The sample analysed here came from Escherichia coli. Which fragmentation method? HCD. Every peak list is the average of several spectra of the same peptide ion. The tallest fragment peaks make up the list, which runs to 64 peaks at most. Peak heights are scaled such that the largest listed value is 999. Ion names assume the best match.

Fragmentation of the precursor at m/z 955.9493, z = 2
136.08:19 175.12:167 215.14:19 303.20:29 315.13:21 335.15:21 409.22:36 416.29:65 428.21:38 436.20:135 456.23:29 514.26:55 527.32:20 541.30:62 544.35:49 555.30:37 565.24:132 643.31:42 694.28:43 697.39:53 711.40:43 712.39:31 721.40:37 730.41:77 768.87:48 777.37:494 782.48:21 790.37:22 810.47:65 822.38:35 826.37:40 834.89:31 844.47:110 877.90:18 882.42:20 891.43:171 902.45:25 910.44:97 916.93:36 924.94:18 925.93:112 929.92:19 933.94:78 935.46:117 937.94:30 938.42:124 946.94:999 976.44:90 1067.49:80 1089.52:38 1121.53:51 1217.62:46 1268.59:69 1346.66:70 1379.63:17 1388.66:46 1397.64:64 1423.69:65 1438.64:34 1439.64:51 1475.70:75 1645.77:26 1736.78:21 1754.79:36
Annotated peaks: 175.12 = y(1) | 215.14 = a(2) | 335.15 = y(2) | 436.20 = y(3) | 514.26 = b(4) | 565.24 = y(4) | 643.31 = b(5) | 694.28 = y(5) | 768.87 = y(12)-NH3++ | 777.37 = y(12)++ | 790.37 = b(6) | 822.38 = y(6) | 826.37 = y(13)-NH3++ | 834.89 = y(13)++ | 882.42 = y(14)-H2O++ | 891.43 = y(14)++ | 935.46 = y(7) | 946.94 = parent-H2O++ | 976.44 = b(8) | 1089.52 = b(9) | 1121.53 = y(9) | 1217.62 = b(10) | 1268.59 = y(10) | 1346.66 = b(11) | 1379.63 = y(11)-H2O | 1397.64 = y(11) | 1475.70 = b(12) | 1736.78 = b(14)
Candidate sequences:
1. ELDREFGELKEETC[Carbamidomethyl]R: almost certain, 99%
Modified residues: carbamidomethylation on C14
Molecular formula: C79H127N23O30S
Theoretical neutral mass: 1909.8840 Da
Bonds covered: 13 of 14
Protein: UPF0304 protein YfbU (yfbU, P0A8W8)
Protein positions: 46-60
Organism: Escherichia coli